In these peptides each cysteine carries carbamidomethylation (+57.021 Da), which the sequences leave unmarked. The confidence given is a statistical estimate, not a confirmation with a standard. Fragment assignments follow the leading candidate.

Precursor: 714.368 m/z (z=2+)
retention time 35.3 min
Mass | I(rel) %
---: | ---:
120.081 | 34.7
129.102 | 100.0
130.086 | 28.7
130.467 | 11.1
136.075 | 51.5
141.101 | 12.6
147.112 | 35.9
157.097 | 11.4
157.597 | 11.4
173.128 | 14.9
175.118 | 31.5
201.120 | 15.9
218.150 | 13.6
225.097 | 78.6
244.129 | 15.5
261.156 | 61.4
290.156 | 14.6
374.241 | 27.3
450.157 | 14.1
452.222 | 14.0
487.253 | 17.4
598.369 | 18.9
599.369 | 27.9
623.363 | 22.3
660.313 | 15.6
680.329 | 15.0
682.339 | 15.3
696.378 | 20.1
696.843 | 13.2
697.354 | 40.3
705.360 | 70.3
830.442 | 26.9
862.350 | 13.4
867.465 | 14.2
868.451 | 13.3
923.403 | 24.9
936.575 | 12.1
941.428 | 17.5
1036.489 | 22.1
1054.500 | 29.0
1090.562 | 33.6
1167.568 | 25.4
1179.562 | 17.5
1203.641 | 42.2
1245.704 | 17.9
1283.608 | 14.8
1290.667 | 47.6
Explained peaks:
mz,ion
147.112,y(1)
261.156,y(2)
374.241,y(3)
1090.562,y(9)
1203.641,y(10)
1290.667,y(11)
225.097,b(2)
452.222,b(4)
680.329,b(6)
941.428,b(8)
1054.500,b(9)
1167.568,b(10)
129.102,y(1)-H2O
130.086,y(1)-NH3
244.129,y(2)-NH3
923.403,b(8)-H2O
1036.489,b(9)-H2O
705.360,parent-H2O(2+)
Suggested sequence: HSINLDCTLLNK
Posterior probability: 99%
Runners-up: none
Modified residues: only the fixed ones
Molecular formula: C60H102N18O20S
Calculated mass: 1426.7238 Da
Cleavages seen: 9 of 11
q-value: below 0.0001
Observed mass: 1426.721 Da
Residues whose order the peaks leave open: L5-D6, C7-T8

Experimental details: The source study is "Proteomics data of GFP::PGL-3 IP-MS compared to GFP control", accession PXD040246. The sample under study is from Caenorhabditis elegans. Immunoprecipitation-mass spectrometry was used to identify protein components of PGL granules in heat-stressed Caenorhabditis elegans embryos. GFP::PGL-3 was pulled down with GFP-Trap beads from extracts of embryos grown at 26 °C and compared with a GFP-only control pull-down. Sample details: material: embryos; treatment: heat stress (26 °C); extract: GFP-Trap immunoprecipitation. enzyme=trypsin. MS instrument: Orbitrap Exploris 480 | fragmentation: HCD.